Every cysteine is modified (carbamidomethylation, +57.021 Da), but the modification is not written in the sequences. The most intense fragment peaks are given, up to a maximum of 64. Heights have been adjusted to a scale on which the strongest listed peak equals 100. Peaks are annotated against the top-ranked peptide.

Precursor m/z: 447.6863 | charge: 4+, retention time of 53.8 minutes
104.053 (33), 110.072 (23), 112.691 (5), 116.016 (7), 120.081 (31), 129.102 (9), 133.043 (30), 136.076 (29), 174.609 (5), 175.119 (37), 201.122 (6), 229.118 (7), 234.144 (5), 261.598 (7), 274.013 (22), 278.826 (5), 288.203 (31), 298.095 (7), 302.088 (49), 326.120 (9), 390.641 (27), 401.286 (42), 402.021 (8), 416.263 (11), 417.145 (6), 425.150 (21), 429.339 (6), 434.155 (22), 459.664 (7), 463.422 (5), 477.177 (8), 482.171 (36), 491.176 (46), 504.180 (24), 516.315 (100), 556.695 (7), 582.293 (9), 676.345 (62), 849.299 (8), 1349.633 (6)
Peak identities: 104.053 -> imm. M, 110.072 -> imm. H, 133.043 -> imm. C(cam), 175.119 -> y1, 201.122 -> int. DL-CO, 229.118 -> int. DL, 261.598 -> b4(2+), 288.203 -> y2, 298.095 -> b2, 326.120 -> b5(2+), 390.641 -> b6(2+), 401.286 -> y3, 417.145 -> b3-H2O, 425.150 -> b7-H2O(2+), 434.155 -> b7(2+), 482.171 -> b8-H2O(2+), 491.176 -> b8(2+), 504.180 -> b4-H2O, 516.315 -> y4, 556.695 -> b9(2+), 676.345 -> y5, 849.299 -> b7-H2O
Suggested sequence: HCHSEESNMCDLLR (99%)
Mods: only the fixed ones
Precursor mass error: -1.4 ppm
Matched intensity: 72%
Protein match: Alcohol dehydrogenase class-P (ADH1, P06525)
Location: 104-117
Protein's organism: Arabidopsis thaliana
Measured neutral mass: 1786.716 Da
Stretches of unproven order: H1-C2, H3-S4

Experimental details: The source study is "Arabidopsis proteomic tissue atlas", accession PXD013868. Organism(s): Arabidopsis thaliana. Recorded for this sample: strain: Columbia-0; genotype: wild type. The digesting enzyme was trypsin. Instrument and fragmentation method: Q Exactive HF, HCD.